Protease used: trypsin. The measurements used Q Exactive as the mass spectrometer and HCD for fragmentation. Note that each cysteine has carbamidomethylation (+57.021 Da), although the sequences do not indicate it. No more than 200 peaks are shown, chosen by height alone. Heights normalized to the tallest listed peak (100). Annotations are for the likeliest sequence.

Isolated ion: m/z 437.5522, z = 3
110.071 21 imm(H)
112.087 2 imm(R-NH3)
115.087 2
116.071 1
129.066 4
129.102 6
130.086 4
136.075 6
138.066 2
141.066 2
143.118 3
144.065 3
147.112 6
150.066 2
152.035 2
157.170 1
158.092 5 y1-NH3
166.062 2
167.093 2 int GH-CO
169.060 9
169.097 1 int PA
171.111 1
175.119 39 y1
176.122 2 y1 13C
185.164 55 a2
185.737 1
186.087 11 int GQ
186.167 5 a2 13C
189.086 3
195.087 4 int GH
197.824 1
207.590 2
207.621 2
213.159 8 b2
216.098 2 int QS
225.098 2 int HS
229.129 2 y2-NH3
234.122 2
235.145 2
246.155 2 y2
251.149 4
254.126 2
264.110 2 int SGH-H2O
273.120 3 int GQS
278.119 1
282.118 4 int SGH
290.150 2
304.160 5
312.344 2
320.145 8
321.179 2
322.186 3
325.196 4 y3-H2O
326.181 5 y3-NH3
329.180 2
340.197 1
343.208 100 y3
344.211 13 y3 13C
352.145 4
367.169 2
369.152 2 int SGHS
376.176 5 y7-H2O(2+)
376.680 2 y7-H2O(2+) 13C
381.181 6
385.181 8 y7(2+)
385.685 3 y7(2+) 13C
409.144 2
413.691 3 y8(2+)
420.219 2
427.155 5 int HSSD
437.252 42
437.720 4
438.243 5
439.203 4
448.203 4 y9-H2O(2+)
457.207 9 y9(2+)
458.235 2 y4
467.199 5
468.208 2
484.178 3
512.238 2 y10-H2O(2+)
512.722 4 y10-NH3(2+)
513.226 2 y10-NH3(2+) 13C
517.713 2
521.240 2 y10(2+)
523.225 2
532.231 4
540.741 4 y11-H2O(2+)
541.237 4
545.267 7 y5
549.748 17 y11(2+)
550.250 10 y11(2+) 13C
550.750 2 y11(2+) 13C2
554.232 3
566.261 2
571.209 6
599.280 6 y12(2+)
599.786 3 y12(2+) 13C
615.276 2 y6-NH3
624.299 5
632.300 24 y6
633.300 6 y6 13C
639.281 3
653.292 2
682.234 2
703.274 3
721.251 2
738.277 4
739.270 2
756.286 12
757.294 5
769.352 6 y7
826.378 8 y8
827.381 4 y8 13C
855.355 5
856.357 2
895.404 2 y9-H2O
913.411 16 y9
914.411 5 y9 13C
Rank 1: IVGQSGHSSDPAR
How sure: 0.99
Explained intensity: 65%
Neutral mass: 1309.635 Da
Order not shown by the fragments: none